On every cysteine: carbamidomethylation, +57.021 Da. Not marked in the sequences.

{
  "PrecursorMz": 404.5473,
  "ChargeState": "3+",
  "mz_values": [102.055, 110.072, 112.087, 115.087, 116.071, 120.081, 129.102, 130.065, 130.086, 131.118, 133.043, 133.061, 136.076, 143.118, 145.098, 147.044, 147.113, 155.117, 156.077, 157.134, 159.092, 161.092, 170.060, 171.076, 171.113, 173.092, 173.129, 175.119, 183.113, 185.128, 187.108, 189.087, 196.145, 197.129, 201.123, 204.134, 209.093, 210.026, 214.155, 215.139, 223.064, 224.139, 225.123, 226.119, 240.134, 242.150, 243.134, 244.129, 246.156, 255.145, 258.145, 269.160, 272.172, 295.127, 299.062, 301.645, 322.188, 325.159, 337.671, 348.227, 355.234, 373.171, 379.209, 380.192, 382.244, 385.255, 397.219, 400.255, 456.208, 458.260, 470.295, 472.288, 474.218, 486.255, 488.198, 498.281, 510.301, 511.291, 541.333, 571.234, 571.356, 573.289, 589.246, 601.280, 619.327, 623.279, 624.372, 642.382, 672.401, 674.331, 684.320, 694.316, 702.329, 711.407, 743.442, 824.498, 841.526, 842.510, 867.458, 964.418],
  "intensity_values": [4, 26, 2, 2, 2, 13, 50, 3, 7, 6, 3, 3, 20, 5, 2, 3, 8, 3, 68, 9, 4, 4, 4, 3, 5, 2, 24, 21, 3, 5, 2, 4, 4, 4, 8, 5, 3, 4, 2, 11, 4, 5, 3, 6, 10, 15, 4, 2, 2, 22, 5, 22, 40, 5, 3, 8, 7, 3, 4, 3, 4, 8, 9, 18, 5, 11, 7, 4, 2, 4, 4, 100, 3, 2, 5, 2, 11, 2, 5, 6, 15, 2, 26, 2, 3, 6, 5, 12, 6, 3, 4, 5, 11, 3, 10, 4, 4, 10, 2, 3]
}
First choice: TDKEDIIQLH (prob. 0.99)
Modifications: none | Elemental formula: C52H86N14O19 | Precursor error: +0.6 ppm | Protein: LCCL domain-containing protein (XELAEV_18022646mg, A0A974D3H8) | Taxon: Xenopus laevis | Measured neutral mass: 1210.620 Da | Order not shown by the fragments: T1-D2
Fragment matches: 156.077 y1 | 589.246 b5 | 110.072 Imm-H | 269.160 y2 | 380.192 y3-NH3 | 702.329 b6 | 510.301 y4 | 379.209 y3-H2O | 373.171 internal DKE | 397.219 y3 | 571.234 b5-H2O | 488.198 internal DKED | 295.127 b5^2+ | 355.234 internal IIQ | 102.055 Imm-E | 189.087 a2 | 684.320 b6-H2O | 674.331 a6 | 474.218 b4 | 173.092 b3^2+ | 498.281 y8^2+ | 486.255 internal KEDI | 456.208 b4-H2O | 867.458 y7

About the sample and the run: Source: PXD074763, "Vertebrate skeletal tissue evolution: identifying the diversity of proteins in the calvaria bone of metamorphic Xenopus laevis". The analysed material came from Xenopus laevis. Conditions of this sample: material: calvaria bone (frontoparietal); time: stage NF60 (metamorphic tadpole). Digestion: trypsin. Measured on Q Exactive HF-X. These are deconvoluted peaks, so an ion of higher charge, the precursor included, can appear at its 1+ m/z.